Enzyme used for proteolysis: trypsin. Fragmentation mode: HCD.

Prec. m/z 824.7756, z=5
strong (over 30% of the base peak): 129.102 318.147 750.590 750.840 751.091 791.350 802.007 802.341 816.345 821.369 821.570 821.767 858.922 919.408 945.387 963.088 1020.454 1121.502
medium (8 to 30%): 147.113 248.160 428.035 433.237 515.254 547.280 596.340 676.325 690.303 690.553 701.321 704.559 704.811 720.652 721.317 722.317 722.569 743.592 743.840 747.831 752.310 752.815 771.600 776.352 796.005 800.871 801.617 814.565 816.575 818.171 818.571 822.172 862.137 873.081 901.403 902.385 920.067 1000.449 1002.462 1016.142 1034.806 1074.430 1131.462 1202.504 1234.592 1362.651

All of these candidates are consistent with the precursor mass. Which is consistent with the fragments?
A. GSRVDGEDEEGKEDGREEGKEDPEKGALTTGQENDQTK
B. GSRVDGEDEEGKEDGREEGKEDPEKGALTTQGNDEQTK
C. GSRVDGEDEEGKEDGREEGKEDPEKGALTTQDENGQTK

Option C.

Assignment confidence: near certain
Fragment assignments: b22+++ isotope 802.341, b22+++ 802.007, y7 791.350, y1-H2O 129.102, y10 1121.502, b8 816.345, prec-NH3^5 2nd isotope 821.767, prec-NH3^5 isotope 821.570, y9 1020.454, b9 945.387, y8 919.408, prec-NH3^5 821.369, y16++ 858.922, y6 676.325, b5 515.254, y2 248.160, y8-NH3 902.385, b10 1074.430, b22++ 1202.504, y5 547.280, y28+++ 1016.142, y1 147.113, b28+++ 1000.449, b25+++ 920.067, b14++ isotope 752.815, y13 1362.651, y4 433.237, b14++ 752.310, b11 1131.462, b7 701.321, y8-H2O 901.403, int PEKGAL 596.340, y24+++ 873.081, b20+++ 720.652, y11 1234.592